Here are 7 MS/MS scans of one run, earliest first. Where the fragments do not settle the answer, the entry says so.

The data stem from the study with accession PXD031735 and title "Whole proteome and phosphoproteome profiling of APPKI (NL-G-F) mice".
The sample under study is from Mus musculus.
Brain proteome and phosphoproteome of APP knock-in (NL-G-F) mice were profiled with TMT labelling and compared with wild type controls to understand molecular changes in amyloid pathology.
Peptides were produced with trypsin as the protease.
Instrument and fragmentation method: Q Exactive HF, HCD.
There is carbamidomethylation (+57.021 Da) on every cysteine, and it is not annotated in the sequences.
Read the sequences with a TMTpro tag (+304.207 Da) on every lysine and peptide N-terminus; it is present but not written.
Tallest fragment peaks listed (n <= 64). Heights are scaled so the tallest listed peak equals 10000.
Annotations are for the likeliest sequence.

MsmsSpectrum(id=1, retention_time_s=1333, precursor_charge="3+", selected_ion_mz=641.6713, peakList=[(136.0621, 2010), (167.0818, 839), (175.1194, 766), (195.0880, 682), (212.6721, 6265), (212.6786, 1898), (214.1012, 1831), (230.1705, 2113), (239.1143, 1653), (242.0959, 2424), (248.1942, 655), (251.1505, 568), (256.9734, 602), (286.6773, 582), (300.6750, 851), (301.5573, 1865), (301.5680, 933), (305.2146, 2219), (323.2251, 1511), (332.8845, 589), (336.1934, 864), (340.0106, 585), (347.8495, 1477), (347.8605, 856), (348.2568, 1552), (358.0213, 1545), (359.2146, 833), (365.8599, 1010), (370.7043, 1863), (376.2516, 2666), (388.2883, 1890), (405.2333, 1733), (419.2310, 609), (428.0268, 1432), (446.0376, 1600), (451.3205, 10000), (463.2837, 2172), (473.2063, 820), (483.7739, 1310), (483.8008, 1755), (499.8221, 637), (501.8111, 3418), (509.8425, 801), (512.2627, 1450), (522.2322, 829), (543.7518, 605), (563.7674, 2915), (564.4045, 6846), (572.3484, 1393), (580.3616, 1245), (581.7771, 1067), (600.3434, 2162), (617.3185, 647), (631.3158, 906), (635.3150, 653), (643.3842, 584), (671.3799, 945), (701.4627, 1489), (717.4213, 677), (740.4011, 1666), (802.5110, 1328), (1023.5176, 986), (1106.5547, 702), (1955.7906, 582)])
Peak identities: 451.32 is y1 +K, 564.40 is y2 +L, 701.46 is y3 +H, 802.51 is y4 +T, 376.25 is b1 +A, 463.28 is b2 +S, 600.34 is b3 +H, 300.68 is b3++, 671.38 is b4 +A, 336.19 is b4++, 740.40 is b5-H3PO4, 370.70 is b5-H3PO4++, 419.23 is b6-H3PO4++, 1023.52 is b8-H3PO4, 512.26 is b8-H3PO4++, 631.32 is b10-H3PO4++, 348.26 is a1, 572.35 is a3, 643.38 is a4, 522.23 is int(PADTH), 635.32 is int(PADTHL), 305.21 is cleaved tag
Putative peptide: ASHAS[+79.9663]PADTHLK
Estimated confidence: 99%

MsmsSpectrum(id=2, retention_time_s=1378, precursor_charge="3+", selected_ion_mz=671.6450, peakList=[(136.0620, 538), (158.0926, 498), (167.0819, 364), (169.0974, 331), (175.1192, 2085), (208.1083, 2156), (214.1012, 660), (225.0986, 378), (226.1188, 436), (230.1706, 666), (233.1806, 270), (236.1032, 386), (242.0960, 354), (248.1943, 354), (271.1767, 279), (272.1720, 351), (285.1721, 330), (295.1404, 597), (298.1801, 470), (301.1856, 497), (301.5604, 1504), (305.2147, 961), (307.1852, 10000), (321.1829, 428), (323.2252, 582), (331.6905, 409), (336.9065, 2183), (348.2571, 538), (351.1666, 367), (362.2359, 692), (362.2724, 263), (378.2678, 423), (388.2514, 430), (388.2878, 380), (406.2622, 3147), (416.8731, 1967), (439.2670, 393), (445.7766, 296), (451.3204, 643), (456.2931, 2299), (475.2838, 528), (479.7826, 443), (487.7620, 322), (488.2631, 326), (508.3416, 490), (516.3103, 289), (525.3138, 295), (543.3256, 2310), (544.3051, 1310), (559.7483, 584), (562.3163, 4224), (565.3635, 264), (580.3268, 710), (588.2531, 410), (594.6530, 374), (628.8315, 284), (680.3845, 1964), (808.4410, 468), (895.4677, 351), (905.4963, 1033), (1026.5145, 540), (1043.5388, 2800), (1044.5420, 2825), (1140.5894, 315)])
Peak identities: 175.12 is y1 +R, 456.29 is y4 +PAL, 543.33 is y5 +S, 680.38 is y6 +H, 808.44 is y7 +Q, 905.50 is y8 +P, 406.26 is b1 +T, 580.33 is b3 +SS, 158.09 is y1-NH3, 271.18 is y2-NH3, 439.27 is y4-NH3, 525.31 is y5-H2O, 331.69 is y6-H2O++, 487.76 is y9-H3PO4++, 475.28 is b2-H2O, 562.32 is b3-H2O, 378.27 is a1, 305.21 is cleaved tag, 488.26 is y9-H3PO4++ isotope
Putative peptide: TSSPPS[+79.9663]S[+79.9663]PQHSPALR
Estimated confidence: 75%
Runners-up: TSS[+79.9663]PPSS[+79.9663]PQHSPALR (15%); TS[+79.9663]SPPSS[+79.9663]PQHSPALR (5%)
Positional isomers that this scan does not fully resolve.

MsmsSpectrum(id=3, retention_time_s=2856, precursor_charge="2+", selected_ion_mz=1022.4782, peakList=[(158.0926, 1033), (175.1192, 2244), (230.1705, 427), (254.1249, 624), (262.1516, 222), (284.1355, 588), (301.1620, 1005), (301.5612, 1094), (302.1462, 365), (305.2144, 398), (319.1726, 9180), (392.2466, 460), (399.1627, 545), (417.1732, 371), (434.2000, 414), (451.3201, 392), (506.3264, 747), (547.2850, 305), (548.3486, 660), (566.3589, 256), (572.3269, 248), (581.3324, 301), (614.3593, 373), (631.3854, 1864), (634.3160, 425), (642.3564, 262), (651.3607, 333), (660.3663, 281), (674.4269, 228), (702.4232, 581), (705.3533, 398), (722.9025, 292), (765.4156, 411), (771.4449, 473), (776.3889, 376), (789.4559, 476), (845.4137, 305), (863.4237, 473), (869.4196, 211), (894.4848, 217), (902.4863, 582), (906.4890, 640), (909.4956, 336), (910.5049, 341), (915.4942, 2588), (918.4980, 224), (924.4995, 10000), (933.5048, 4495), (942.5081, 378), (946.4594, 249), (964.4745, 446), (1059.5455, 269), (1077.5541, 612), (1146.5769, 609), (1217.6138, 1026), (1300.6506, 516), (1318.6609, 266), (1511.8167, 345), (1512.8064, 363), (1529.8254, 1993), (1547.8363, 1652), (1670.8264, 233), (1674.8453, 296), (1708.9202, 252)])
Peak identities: 175.12 is y1 +R, 262.15 is y2 +S, 319.17 is y3 +G, 434.20 is y4 +D, 547.29 is y5 +I, 634.32 is y6 +S, 705.35 is y7 +A, 776.39 is y8 +A, 863.42 is y9 +S, 964.47 is y10 +T, 1077.55 is y11 +L, 392.25 is b1 +S, 548.35 is b2 +R, 158.09 is y1-NH3, 301.16 is y3-H2O, 302.15 is y3-NH3, 417.17 is y4-NH3, 845.41 is y9-H2O, 946.46 is y10-H2O, 1059.55 is y11-H2O, 1146.58 is y12-H3PO4, 1217.61 is y13-H3PO4, 631.39 is b3-H3PO4, 702.42 is b4-H3PO4, 869.42 is b5-H3PO4, 305.21 is cleaved tag
Putative peptide: SRT[+79.9663]AS[+79.9663]LTSAASIDGSR
Estimated confidence: 65%
Runners-up: SRT[+79.9663]ASLT[+79.9663]SAASIDGSR (15%); S[+79.9663]RTAS[+79.9663]LTSAASIDGSR (10%)
Positional isomers that this scan does not fully resolve.

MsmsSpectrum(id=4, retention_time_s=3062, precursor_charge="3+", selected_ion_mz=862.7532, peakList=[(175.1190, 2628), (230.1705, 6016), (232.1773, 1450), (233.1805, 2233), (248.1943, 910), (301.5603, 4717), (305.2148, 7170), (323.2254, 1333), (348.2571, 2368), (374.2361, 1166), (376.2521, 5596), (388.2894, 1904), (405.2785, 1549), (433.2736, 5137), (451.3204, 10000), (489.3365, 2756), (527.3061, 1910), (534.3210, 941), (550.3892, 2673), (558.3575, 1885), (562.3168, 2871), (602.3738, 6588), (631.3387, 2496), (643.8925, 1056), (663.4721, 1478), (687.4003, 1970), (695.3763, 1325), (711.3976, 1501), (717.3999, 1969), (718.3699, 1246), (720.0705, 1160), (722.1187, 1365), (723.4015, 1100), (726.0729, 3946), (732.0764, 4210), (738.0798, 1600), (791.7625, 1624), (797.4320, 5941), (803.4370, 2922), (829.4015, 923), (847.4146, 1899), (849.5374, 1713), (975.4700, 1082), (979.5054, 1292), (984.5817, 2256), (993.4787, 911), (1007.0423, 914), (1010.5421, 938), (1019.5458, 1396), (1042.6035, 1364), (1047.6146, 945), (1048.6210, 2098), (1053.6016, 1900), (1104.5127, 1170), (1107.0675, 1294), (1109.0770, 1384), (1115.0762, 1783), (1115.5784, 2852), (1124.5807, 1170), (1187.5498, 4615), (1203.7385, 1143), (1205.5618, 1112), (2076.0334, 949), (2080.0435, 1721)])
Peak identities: 451.32 is y1 +K, 550.39 is y2 +V, 663.47 is y3 +L, 849.54 is y5 +GE, 1203.74 is y8 +PTR, 602.37 is y8++, 433.27 is b1 +Q, 562.32 is b2 +E, 643.89 is y9-H3PO4++, 631.34 is b3-H3PO4, 718.37 is b4-H3PO4, 847.41 is b5-H3PO4, 975.47 is b6-H3PO4, 1104.51 is b7-H3PO4, 405.28 is a1, 534.32 is a2, 305.21 is cleaved tag
Putative peptide: QES[+79.9663]SEQET[+79.9663]PTRGELVK
Estimated confidence: 70%
Runners-up: QESS[+79.9663]EQET[+79.9663]PTRGELVK (25%)
Positional isomers that this scan does not fully resolve.

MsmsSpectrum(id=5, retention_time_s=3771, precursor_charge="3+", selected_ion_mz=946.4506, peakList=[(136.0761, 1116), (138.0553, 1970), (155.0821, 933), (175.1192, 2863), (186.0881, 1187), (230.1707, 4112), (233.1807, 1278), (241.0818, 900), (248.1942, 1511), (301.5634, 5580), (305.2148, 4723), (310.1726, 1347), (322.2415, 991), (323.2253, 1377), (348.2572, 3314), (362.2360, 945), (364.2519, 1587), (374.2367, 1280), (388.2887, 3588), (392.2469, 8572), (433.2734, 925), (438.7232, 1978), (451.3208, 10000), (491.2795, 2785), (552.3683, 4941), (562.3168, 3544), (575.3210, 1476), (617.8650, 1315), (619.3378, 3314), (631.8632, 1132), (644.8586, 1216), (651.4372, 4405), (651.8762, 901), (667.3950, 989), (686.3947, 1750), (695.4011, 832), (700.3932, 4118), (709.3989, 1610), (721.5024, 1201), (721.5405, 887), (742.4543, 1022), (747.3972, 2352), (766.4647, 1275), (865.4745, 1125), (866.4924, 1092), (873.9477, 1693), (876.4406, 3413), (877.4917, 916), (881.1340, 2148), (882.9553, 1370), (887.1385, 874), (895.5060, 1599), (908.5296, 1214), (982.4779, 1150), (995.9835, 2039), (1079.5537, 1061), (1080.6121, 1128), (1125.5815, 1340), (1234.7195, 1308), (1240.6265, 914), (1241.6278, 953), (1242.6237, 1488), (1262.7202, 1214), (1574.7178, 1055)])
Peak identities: 451.32 is y1 +K, 552.37 is y2 +T, 651.44 is y3 +V, 766.46 is y4 +D, 895.51 is y5 +E, 392.25 is b1 +S, 742.45 is b4 +PPR, 1080.61 is b8, 877.49 is y5-H2O, 1079.55 is y7-H3PO4, 1242.62 is y8-H3PO4, 908.53 is b6-H2O, 575.32 is b9-H3PO4++, 1262.72 is b10-H3PO4, 631.86 is b10-H3PO4++, 700.39 is b11-H3PO4++, 364.25 is a1, 136.08 is immonium Y, 305.21 is cleaved tag
Putative peptide: SPPRPSPGS[+79.9663]LHYS[+79.9663]DEDVTK
Estimated confidence: 65%
Runners-up: SPPRPS[+79.9663]PGSLHYS[+79.9663]DEDVTK (35%)
Positional isomers that this scan does not fully resolve.

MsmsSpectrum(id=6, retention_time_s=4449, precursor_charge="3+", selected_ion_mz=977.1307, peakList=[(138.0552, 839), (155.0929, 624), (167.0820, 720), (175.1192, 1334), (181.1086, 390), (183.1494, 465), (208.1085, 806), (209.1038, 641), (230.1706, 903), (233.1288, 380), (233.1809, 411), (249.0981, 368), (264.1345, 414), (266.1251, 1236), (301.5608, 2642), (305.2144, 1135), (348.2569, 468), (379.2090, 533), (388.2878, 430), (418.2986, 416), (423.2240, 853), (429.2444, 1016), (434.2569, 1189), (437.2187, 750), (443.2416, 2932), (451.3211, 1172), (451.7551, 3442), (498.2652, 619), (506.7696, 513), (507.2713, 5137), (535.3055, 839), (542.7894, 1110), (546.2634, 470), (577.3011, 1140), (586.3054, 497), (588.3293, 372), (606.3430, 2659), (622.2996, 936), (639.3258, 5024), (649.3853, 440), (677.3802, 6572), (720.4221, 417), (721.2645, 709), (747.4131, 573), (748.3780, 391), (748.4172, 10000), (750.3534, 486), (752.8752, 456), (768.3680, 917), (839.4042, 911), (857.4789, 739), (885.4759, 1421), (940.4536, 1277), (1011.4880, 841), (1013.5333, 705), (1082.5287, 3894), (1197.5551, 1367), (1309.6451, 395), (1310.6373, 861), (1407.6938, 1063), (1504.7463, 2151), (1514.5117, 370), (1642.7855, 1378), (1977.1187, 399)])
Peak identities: 175.12 is y1 +R, 379.21 is y3 +GF, 639.33 is y5 +PY, 768.37 is y6 +E, 839.40 is y7 +A, 940.45 is y8 +T, 1011.49 is y9 +A, 1082.53 is y10 +A, 1197.56 is y11 +D, 1310.64 is y12 +I, 1407.69 is y13 +P, 1504.75 is y14 +P, 752.88 is y14++, 434.26 is b1 +E, 535.31 is b2 +T, 606.34 is b3 +A, 677.38 is b4 +A, 748.42 is b5 +A, 885.48 is b6 +H, 443.24 is b6++, 1013.53 is b7 +Q, 507.27 is b7++, 542.79 is b8++ +A, 586.31 is b9++ +S, 622.30 is y5-NH3, 750.35 is y6-H2O, 588.33 is b3-H2O, 498.27 is b7-H2O++, 577.30 is b9-H2O++, 649.39 is a4, 720.42 is a5, 857.48 is a6, 181.11 is int(AH-CO), 209.10 is int(AH), 266.13 is int(HQ), 423.22 is int(PPID), 305.21 is cleaved tag
Putative peptide: ETAAAHQASSS[+79.9663]PPIDAATAEPYGFR
Estimated confidence: 75%
Runners-up: ETAAAHQAS[+79.9663]SSPPIDAATAEPYGFR (10%); ETAAAHQASS[+79.9663]SPPIDAATAEPYGFR (10%)
Positional isomers that this scan does not fully resolve.

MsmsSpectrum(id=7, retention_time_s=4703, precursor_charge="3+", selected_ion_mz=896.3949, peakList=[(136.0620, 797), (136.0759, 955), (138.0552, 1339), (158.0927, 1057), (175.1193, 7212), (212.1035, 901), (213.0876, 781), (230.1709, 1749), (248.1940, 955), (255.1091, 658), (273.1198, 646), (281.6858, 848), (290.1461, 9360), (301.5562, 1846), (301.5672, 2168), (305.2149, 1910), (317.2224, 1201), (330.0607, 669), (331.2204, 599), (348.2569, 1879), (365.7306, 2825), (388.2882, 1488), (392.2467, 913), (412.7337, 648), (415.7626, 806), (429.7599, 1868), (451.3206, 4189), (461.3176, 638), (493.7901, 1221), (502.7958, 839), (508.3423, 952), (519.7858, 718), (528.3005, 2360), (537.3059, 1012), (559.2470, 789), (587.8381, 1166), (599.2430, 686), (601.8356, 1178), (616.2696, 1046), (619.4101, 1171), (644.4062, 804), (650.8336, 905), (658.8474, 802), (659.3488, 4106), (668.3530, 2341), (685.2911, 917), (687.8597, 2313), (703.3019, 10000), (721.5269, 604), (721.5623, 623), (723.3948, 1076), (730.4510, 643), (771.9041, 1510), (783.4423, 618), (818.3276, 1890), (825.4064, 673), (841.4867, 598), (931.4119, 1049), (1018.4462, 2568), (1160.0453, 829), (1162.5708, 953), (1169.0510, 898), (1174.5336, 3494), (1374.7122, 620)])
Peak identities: 175.12 is y1 +R, 290.15 is y2 +D, 559.25 is y5 +GPD, 616.27 is y6 +G, 703.30 is y7 +S, 818.33 is y8 +D, 931.41 is y9 +L, 1018.45 is y10 +S, 1174.53 is y12 +GV, 461.32 is b1 +R, 281.69 is b2++ +T, 331.22 is b3++ +V, 158.09 is y1-NH3, 273.12 is y2-NH3, 599.24 is y6-NH3, 685.29 is y7-H2O, 644.41 is b3-NH3, 730.45 is b4-H3PO4, 365.73 is b4-H3PO4++, 429.76 is b5-H3PO4++, 493.79 is b6-H3PO4++, 212.10 is int(GGP), 213.09 is int(PD), 305.21 is cleaved tag
Putative peptide: RTVS[+79.9663]QQS[+79.9663]FDGVSLDSGGPDDR
Estimated confidence: 95%